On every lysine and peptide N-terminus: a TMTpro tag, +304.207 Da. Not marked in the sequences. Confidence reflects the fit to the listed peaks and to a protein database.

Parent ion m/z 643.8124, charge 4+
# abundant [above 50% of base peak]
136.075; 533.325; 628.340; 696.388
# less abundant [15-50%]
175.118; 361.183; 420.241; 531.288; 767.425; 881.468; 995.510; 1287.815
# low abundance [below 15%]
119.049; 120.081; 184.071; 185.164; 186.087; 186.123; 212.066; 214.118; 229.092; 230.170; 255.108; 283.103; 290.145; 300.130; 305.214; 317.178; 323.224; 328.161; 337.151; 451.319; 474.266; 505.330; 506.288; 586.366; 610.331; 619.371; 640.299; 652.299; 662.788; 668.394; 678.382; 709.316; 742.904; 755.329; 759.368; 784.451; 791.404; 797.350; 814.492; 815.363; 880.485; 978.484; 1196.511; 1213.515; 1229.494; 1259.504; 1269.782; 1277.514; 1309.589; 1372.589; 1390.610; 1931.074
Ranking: unassigned

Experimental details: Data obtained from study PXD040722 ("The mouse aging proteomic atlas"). Organism of origin: Mus musculus. Conditions of this sample: strain: C57BL/6J; genotype: wild type; mixed in run: ages 6, 15, 24 and 30 months. The digesting enzyme was trypsin. The mass spectrometer was Orbitrap Fusion Lumos.